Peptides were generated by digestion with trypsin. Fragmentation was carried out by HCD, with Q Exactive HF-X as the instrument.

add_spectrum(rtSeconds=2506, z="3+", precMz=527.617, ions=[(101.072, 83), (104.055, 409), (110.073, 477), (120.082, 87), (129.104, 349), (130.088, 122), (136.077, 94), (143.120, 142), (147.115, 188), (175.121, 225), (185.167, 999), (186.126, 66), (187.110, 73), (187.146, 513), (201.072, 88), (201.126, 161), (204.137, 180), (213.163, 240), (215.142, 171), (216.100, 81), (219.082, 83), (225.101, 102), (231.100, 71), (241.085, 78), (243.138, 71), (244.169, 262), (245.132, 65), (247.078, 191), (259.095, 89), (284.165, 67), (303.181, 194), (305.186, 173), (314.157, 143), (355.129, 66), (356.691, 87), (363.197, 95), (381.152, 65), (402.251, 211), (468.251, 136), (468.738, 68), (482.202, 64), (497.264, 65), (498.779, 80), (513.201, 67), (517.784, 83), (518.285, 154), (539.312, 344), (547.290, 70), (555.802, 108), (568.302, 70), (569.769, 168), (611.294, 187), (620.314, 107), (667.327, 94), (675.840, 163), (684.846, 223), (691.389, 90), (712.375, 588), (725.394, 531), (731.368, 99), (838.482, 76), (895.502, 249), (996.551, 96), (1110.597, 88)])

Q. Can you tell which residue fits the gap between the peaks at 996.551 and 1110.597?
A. gap=114.046; residue=asparagine (N); residue mass=114.043

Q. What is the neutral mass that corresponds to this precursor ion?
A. The neutral mass is 1579.829 Da, from (m/z − 1.00728) × 3.

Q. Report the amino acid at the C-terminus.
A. Arginine, i.e. R.

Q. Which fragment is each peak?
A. {"101.072": "imm Q", "110.073": "imm H", "175.121": "y1", "185.167": "a2", "213.163": "b2", "215.142": "internal-IE-CO", "216.100": "internal-NT", "231.100": "internal-EE-CO", "241.085": "internal-EE-H2O", "243.138": "internal-IE", "259.095": "internal-EE", "303.181": "y2", "363.197": "y5²⁺", "402.251": "y3", "498.779": "y8²⁺", "539.312": "y4", "547.290": "y9-NH3²⁺", "555.802": "y9²⁺", "675.840": "y11-H2O²⁺", "684.846": "y11²⁺", "725.394": "y5", "838.482": "y6", "895.502": "y7", "996.551": "y8", "1110.597": "y9"}

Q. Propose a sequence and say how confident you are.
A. {"VIEENTGIWHVQR": 0.99}

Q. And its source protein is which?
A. GNAT family N-acetyltransferase (KII88_00090, A0AB35FW22, Leuconostoc gelidum), residues 64 to 76.

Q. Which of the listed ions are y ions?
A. y1, y2, y3, y4, y5, y6, y7, y8, y9 and y11.

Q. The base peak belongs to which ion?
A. m/z 185.167: a2, the first 2 residues (VI), charge 1+, minus CO.

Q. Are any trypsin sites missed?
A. No.